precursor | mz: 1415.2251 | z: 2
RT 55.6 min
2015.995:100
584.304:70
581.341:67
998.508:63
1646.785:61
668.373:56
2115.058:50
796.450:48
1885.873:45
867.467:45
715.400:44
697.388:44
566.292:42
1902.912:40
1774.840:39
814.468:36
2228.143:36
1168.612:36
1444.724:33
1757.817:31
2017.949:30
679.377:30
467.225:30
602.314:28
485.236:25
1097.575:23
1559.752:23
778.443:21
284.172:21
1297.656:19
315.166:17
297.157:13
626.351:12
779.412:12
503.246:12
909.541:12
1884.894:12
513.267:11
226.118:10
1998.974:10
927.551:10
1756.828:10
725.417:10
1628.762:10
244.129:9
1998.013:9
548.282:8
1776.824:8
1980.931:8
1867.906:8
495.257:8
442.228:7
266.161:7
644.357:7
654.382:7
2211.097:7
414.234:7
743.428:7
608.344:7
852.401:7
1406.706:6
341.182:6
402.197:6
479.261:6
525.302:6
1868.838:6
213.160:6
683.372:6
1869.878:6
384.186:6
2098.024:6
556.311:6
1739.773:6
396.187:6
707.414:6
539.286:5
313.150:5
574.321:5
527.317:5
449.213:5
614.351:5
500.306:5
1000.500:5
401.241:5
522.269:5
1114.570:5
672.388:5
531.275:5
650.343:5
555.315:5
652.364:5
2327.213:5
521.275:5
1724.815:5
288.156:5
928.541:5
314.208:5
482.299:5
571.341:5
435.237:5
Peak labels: 213.160: int. VL, 226.118: b3-H2O, 244.129: b3, 266.161: y2-H2O, 284.172: y2, 288.156: int. STV, 297.157: b4-H2O, 313.150: int. QSP, 314.208: int. TVL, 315.166: b4, 384.186: b5-H2O, 401.241: int. STVL, 402.197: b5, 435.237: int. PSLH, 485.236: b6-H2O, 503.246: b6, 574.321: a7, 581.341: y5, 584.304: b7-H2O, 602.314: b7, 668.373: y6, 697.388: b8-H2O, 715.400: b8, 779.412: y7-NH3, 796.450: b9-H2O, 814.468: b9, 867.467: y8, 909.541: b10-H2O, 927.551: b10, 998.508: y9, 1097.575: y10, 1114.570: y20++, 1168.612: y11, 1297.656: y12, 1406.706: parent-NH3++, 1444.724: y13, 1559.752: y14, 1628.762: y15-H2O, 1646.785: y15, 1756.828: y16-H2O, 1757.817: y16-NH3, 1774.840: y16, 1884.894: y17-H2O, 1885.873: y17-NH3, 1902.912: y17, 1998.974: y18-NH3, 2015.995: y18, 2098.024: y19-NH3, 2115.058: y19, 2211.097: y20-NH3, 2228.143: y20, 2327.213: y21
Interpretation: AATASTVLVLQQSDFEAVMAQSPSLHK
P(correct): 99%
PTMs: none | Calculated mass: 2828.4378 Da | Error: -0.8 ppm | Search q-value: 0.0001 | From protein: Cyclic nucleotide-binding domain protein (MXAN_6248, Q1CYZ6) | Protein positions: 181-207 | Protein's organism: Myxococcus xanthus | Observed mass: 2828.436 Da

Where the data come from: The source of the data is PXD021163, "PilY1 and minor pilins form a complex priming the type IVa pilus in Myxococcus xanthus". Source organism: Myxococcus xanthus DK 1622. Protease for the digest: trypsin. Instrument of acquisition: Q Exactive.